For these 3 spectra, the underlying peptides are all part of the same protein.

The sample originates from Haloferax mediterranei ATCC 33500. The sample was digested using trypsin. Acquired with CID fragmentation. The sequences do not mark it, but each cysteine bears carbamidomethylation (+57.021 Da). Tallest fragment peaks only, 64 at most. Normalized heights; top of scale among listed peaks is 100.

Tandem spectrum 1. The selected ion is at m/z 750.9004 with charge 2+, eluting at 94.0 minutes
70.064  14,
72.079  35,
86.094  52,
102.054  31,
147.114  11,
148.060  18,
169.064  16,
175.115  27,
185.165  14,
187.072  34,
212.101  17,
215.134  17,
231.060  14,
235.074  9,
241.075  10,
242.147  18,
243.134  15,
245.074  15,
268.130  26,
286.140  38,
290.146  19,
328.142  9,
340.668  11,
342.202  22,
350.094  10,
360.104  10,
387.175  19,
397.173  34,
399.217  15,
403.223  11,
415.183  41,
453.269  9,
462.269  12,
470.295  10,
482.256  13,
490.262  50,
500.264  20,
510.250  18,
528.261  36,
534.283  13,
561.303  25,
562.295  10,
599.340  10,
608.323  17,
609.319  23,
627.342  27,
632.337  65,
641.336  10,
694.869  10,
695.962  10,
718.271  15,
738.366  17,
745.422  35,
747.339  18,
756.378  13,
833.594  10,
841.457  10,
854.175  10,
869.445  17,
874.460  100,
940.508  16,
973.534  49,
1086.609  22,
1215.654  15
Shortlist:
  EGVELVELAASLDR (confidence 99%)
Assignments:
mz,ion
72.079,V immonium
86.094,L/I immonium
102.054,a1
187.072,b2
243.134,internal EL
268.130,b3-H2O
286.140,b3
290.146,y2
342.202,internal VEL
397.173,b4-H2O
403.223,y3
415.183,b4
490.262,y4
510.250,b5-H2O
528.261,b5
561.303,y5
599.340,a6
608.323,y11++
609.319,b6-H2O
627.342,b6
632.337,y6
738.366,b7-H2O
745.422,y7
756.378,b7
869.445,b8
874.460,y8
940.508,b9
973.534,y9
1086.609,y10
1215.654,y11

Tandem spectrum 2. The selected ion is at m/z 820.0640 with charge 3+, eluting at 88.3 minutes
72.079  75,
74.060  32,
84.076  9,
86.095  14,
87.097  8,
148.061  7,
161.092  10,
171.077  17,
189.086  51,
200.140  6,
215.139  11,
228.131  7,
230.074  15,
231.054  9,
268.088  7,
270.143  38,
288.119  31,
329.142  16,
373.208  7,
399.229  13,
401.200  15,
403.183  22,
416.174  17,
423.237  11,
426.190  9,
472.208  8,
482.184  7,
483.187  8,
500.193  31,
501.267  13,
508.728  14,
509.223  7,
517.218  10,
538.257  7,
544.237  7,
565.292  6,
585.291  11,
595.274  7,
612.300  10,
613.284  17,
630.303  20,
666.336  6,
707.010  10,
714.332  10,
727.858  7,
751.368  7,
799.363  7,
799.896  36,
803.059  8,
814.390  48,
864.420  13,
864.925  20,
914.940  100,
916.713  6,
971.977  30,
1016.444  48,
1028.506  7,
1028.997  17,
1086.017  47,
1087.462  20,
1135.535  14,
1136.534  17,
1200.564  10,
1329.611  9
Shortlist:
  TSVDNITEGLVELAPDHEDTFR (confidence 99%)
Assignments:
mz,ion
72.079,V immonium
74.060,a1
86.095,L/I immonium
161.092,a2
171.077,b2-H2O
189.086,b2
215.139,internal IT
270.143,b3-H2O
288.119,internal TEG
401.200,internal ITEG
403.183,b4
423.237,y3
483.187,internal HEDT
500.193,b5-NH3
508.728,y8++
517.218,b5
538.257,y4
544.237,y9++
612.300,b6-H2O
613.284,b6-NH3
630.303,b6
714.332,b7-NH3
799.896,y14++
814.390,precursor-NH3+++
864.420,y15++
864.925,y15++ 13C
914.940,y16++
1016.444,y8
1028.506,y18++
1086.017,y19++
1087.462,y9
1135.535,y20++
1200.564,y10
1329.611,y11

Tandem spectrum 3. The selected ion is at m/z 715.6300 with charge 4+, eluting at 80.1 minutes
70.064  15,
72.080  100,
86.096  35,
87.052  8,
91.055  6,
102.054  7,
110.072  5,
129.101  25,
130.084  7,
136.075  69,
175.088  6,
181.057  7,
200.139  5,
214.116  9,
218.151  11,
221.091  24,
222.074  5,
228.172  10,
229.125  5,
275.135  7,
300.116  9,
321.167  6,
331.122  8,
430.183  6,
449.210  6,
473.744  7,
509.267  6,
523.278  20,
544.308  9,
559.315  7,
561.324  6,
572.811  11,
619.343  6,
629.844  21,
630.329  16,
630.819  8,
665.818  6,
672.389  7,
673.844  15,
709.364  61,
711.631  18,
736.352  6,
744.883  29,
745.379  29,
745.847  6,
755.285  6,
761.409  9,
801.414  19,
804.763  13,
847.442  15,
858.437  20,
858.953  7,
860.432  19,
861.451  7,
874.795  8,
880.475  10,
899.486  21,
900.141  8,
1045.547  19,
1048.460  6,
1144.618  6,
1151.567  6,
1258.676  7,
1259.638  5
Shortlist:
  YGVEMRPLVVNLAASGDVKPSDITEAK (confidence 99%)
Assignments:
mz,ion
70.064,P immonium
72.080,V immonium
86.096,L/I immonium
102.054,E immonium
129.101,y1-H2O
136.075,Y immonium
200.139,y2-H2O
218.151,y2
221.091,b2
228.172,internal VK
331.122,internal ASGD
449.210,b4
473.744,b8++
523.278,b9++
544.308,y10++
561.324,y5
572.811,b10++
629.844,b11++
630.329,y12++
673.844,y13++
709.364,y14++
736.352,b6
744.883,y15++
745.379,y7-H2O
801.414,y16++
804.763,b23+++
847.442,y24+++
858.437,y17++
860.432,y8
880.475,y25+++
899.486,y26+++
1045.547,b9
1144.618,b10
1258.676,b11
1259.638,y12

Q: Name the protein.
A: Adhesin (znuA, I3R775).

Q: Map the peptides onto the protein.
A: EGVELVELAASLDR (138-151), TSVDNITEGLVELAPDHEDTFR (175-196), YGVEMRPLVVNLAASGDVKPSDITEAK (241-267).

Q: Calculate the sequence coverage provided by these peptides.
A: Of the 358 residues in the protein, the peptides cover 63, or 18%.